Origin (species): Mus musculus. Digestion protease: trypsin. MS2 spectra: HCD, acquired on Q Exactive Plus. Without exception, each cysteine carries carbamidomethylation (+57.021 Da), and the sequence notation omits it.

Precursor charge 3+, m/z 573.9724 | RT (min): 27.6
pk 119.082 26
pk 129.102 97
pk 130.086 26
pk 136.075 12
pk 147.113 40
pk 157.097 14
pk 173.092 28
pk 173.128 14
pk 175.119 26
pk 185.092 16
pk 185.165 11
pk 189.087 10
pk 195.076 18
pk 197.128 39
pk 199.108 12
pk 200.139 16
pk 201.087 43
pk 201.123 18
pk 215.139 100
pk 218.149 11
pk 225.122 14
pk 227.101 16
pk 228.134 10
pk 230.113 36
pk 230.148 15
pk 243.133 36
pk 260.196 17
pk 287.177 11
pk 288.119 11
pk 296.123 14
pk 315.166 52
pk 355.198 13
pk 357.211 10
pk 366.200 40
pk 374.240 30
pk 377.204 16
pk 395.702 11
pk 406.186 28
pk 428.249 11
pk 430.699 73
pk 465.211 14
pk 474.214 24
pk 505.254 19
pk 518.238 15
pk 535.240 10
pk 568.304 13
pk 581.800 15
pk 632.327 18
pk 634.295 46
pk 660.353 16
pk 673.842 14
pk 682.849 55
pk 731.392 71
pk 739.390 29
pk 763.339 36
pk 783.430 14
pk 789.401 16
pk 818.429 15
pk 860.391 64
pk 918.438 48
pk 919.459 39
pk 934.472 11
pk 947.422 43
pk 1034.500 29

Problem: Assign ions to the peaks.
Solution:
mz,ion
129.102,y(1)-H2O+
130.086,y(1)-NH3+
147.113,y(1)+
215.139,a(2)+
225.122,b(2)-H2O+
243.133,b(2)+
355.198,internal-PEK
366.200,y(6)++
377.204,y(3)+
581.800,y(10)++
632.327,y(11)++
673.842,y(12)-H2O++
682.849,y(12)++
731.392,y(6)+
739.390,y(13)++
783.430,b(7)-H2O+
818.429,y(7)+
1034.500,y(9)+

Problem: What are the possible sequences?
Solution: ELITTKDTSPEKTEK [99%]

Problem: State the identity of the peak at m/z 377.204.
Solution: The peak at m/z 377.204 is the ion y(3)+, which here means the last 3 residues (TEK), charge 1+.

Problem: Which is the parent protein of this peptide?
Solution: Microtubule-associated protein 2 (Map2, P20357), residues 1005 to 1019.

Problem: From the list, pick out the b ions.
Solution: b2.